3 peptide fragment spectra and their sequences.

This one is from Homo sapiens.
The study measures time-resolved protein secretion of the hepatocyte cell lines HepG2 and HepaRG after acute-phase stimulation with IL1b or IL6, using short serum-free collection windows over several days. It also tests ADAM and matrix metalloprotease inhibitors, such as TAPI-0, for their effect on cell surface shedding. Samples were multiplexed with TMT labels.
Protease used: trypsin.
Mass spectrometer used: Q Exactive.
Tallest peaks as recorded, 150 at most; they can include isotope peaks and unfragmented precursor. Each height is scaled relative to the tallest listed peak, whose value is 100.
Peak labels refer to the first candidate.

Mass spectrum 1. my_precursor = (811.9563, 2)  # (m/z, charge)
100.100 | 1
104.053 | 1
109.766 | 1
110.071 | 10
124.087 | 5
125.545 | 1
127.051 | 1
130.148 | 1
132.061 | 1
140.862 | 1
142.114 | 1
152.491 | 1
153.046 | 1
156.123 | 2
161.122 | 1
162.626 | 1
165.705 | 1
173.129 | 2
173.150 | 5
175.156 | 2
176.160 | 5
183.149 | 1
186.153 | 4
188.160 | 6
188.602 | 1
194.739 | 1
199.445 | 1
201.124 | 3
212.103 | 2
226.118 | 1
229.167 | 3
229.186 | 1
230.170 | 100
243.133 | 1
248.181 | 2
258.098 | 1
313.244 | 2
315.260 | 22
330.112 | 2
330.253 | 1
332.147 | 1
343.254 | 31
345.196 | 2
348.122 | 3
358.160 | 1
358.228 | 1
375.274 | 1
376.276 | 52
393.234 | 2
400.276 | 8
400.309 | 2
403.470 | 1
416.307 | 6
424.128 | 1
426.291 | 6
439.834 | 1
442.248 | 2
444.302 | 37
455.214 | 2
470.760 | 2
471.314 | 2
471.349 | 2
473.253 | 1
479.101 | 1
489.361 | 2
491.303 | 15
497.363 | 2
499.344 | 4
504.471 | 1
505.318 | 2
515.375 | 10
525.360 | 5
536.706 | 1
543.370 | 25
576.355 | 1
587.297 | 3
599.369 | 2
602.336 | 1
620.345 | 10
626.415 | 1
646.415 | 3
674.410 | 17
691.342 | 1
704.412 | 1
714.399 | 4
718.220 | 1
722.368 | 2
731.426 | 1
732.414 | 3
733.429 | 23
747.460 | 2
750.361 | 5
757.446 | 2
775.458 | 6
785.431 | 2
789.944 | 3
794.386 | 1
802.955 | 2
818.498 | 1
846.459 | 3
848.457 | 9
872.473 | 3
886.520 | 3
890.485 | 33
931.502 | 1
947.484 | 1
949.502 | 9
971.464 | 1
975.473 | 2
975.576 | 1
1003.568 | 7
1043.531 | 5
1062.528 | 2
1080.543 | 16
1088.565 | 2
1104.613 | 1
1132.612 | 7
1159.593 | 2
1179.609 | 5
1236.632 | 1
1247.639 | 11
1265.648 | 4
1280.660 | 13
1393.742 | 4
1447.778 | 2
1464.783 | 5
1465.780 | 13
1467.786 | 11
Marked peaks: y1 +K[+229.1629] (376.276), y2 +D (491.303), y3 +E (620.345), y4 +L (733.429), y5 +D (848.457), y6 +T (949.502), y7 +M (1080.543), y8 +V (1179.609), y9 +T (1280.660), b1 +[+229.1629]-L (343.254), b2 +T (444.302), b3 +V (543.370), b4 +M (674.410), b5 +T (775.458), b6 +D (890.485), b7 +L (1003.568), b8 +E (1132.612), b9 +D (1247.639), y3-18 (602.336), y7-18 (1062.528), b2-18 (426.291), b3-18 (525.360), b5-18 (757.446), b6-18 (872.473), a1 (315.260), a2 (416.307), a3 (515.375), a4 (646.415), a5 (747.460), a7 (975.576), a8 (1104.613), precursor-18^2 (802.955), internal TV-28 (173.129), internal TV (201.124), internal LE (243.133), internal MTD-18 (330.112), internal MTD (348.122), internal DLE (358.160), imm. M (104.053), tag ion (230.170), tag reporter (130.148)
Possible sequences:
1. [+229.1629]-LTVMTDLEDK[+229.1629]	0.99
Bonds covered: 9 of 9
Observed mass: 1621.898 Da

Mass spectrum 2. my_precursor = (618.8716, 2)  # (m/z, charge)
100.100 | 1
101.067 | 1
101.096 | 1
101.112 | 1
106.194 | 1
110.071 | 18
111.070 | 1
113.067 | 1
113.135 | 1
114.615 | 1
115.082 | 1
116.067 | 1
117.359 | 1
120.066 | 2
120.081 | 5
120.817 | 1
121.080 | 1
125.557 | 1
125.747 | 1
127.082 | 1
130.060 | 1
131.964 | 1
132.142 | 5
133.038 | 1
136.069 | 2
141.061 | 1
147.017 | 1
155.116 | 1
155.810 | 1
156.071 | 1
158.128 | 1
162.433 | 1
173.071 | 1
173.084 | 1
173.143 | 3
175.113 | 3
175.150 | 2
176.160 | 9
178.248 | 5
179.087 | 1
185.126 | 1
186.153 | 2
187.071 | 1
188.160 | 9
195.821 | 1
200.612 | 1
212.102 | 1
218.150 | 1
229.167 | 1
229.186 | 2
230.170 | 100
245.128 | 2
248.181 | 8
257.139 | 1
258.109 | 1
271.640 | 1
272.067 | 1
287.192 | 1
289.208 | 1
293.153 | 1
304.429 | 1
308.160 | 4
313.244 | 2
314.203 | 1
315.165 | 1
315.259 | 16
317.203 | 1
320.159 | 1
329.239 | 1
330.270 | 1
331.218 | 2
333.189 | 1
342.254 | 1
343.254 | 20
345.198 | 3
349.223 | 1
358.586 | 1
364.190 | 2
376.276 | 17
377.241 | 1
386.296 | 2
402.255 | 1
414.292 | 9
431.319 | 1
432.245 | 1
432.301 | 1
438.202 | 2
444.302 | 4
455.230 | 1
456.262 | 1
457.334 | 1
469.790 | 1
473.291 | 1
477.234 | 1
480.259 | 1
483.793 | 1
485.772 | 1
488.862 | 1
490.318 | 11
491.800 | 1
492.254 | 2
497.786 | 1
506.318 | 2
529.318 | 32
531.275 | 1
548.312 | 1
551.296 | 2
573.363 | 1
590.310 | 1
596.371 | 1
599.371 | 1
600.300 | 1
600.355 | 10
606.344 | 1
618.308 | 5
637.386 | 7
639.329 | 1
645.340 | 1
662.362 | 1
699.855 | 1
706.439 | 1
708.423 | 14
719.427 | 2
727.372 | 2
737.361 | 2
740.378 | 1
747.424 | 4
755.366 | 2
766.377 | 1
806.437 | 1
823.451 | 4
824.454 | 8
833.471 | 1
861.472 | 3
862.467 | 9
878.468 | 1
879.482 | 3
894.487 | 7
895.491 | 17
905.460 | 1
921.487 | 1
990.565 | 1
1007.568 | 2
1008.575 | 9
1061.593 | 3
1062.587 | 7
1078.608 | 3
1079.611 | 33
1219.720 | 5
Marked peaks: y1 +K[+229.1629] (376.276), y2 +N (490.318), y3 +F (637.386), y4 +A (708.423), y5 +D (823.451), y6 +A (894.487), b1 +[+229.1629]-L (343.254), b2 +A (414.292), b3 +D (529.318), b4 +A (600.355), b5 +F (747.424), b6 +N (861.472), y2-17 (473.291), a1 (315.259), a2 (386.296), a5 (719.427), a6 (833.471), internal ADA (258.109), imm. F (120.081), tag ion (230.170)
Possible sequences:
1. [+229.1629]-LADAFNK[+229.1629]	0.99
Bonds covered: 6 of 6
Observed mass: 1235.729 Da

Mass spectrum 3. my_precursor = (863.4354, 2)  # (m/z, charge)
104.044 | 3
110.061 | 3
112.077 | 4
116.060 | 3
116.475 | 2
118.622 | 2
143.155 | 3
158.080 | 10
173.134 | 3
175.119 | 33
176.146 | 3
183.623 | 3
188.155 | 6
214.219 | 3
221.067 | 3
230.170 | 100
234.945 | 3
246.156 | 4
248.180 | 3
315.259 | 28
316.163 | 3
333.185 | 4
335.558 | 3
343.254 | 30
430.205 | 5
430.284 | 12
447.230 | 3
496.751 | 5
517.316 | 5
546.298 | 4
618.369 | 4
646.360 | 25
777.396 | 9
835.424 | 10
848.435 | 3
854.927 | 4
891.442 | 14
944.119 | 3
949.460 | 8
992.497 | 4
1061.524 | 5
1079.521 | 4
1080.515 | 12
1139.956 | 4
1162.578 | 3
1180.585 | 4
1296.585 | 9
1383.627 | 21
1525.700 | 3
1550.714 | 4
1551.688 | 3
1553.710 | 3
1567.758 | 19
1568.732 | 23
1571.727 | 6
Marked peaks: y1 +R (175.119), y2 +A (246.156), y3 +S (333.185), y4 +N (447.230), y5 +V (546.298), y8 +TST (835.424), y9 +N (949.460), y10 +M (1080.515), y12 +SE (1296.585), y13 +S (1383.627), b1 +[+229.1629]-L (343.254), b2 +S (430.284), b3 +S (517.316), b4 +E (646.360), b5 +M (777.396), b6 +N (891.442), b7 +T (992.497), b8 +S (1079.521), b9 +T (1180.585), y3-17 (316.163), y4-17 (430.205), b8-18 (1061.524), a1 (315.259), a4 (618.369), precursor-17^2 (854.927), tag ion (230.170)
Possible sequences:
1. [+229.1629]-LSSEMNTSTVNSAR	0.99
Bonds covered: 13 of 13
Observed mass: 1724.856 Da